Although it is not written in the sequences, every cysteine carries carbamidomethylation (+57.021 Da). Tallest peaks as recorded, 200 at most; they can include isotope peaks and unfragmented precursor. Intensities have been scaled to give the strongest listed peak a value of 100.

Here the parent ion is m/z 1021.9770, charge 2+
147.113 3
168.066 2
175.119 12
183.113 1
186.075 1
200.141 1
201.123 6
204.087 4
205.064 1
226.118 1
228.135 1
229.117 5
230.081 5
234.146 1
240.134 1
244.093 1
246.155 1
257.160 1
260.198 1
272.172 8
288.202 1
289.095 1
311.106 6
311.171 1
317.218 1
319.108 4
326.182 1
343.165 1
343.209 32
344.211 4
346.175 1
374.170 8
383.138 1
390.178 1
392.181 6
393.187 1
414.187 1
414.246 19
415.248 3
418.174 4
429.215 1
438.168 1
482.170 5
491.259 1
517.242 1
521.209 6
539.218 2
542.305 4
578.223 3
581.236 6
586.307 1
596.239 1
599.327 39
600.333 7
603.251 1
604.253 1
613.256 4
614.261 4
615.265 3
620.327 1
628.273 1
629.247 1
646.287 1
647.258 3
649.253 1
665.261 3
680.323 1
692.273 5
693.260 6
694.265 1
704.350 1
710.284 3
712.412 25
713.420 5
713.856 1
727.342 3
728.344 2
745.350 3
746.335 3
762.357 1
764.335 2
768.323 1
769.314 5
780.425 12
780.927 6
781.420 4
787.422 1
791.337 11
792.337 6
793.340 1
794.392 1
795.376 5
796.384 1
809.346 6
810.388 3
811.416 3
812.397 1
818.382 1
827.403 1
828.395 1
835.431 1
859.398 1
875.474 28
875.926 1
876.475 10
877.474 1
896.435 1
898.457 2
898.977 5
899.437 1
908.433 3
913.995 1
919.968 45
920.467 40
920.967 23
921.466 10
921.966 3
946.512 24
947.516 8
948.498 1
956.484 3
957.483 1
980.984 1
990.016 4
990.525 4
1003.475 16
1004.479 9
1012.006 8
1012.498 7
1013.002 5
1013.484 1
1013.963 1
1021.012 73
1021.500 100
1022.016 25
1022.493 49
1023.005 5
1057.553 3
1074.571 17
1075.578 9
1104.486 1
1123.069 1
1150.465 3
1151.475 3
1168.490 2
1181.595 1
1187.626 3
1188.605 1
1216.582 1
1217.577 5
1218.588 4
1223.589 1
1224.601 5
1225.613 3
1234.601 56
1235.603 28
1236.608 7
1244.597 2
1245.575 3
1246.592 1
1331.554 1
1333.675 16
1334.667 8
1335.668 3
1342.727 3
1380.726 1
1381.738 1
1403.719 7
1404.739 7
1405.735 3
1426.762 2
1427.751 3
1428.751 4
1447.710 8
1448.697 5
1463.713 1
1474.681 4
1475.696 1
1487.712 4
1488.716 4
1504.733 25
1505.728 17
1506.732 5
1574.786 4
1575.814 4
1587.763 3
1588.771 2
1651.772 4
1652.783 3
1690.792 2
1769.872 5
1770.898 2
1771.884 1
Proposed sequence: EVYM[Oxidation]GNVCQAYLGQAPAR (99%)
Monoisotopic mass: 2041.9350 Da
Precursor error: +2.2 ppm
Share of listed intensity explained: 46%
Cleavages seen: 16 of 17
Protein: acetyl-CoA C-acetyltransferase (100117970, A0A7M7Q6S2)
Location: 70-87
Order taken from the database: E1-V2
Assignments: y11 at 1234.60 | y6 at 599.33 | y3 at 343.21 | y11 isotope at 1235.60 | y8 at 875.47 | y14 at 1504.73 | y7 at 712.41 | y9 at 946.51 | y4 at 414.25 | y10 at 1074.57 | y14 isotope at 1505.73 | y12 at 1333.68 | y1 at 175.12 | b7-H2O at 791.34 | y8 isotope at 876.48 | y10 isotope at 1075.58 | b3-H2O at 374.17 | y9 isotope at 947.52 | y12 isotope at 1334.67 | y13 at 1447.71 | y6 isotope at 600.33 | y11 2nd isotope at 1236.61 | b6-NH3 at 693.26 | b7-H2O isotope at 792.34 | b7 at 809.35 | int YM[Oxidation] at 311.11 | a2 at 201.12 | b4-H2O at 521.21 | b3 at 392.18 | b2 at 229.12 | y7 isotope at 713.42 | y14 2nd isotope at 1506.73 | int YM[Oxidation]GN at 482.17 | y11-NH3 at 1217.58 | b6-H2O at 692.27 | y5 at 542.31 | int M[Oxidation]GN at 319.11 | y11-NH3 isotope at 1218.59 | y3 isotope at 344.21 | y14-NH3 isotope at 1488.72 | y15 at 1651.77 | y14-NH3 at 1487.71 | int M[Oxidation]GNV at 418.17 | b10-H2O isotope at 1151.48 | b10-H2O at 1150.47 | y10-NH3 at 1057.55 | y12 2nd isotope at 1335.67 | b7-CH4SO at 745.35 | b5-H2O at 578.22 | y4 isotope at 415.25 | y15 isotope at 1652.78 | b6 at 710.28 | y15-CH4SO at 1587.76 | y15-CH4SO isotope at 1588.77 | b4 at 539.22 | b6-CH4SO at 646.29 | b6-NH3 isotope at 694.27 | b10-CH4SO at 1104.49 | y3-NH3 at 326.18 | int M[Oxidation]G at 205.06 | b5 at 596.24 | y8 2nd isotope at 877.47 | y2 at 246.16 | int APA at 240.13 | b7-H2O 2nd isotope at 793.34 | int CQ at 289.10 | b3 isotope at 393.19

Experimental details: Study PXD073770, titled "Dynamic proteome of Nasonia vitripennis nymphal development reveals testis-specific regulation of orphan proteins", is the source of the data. Sample source (organism): Nasonia vitripennis. Enzyme: trypsin. MS used: Q Exactive HF.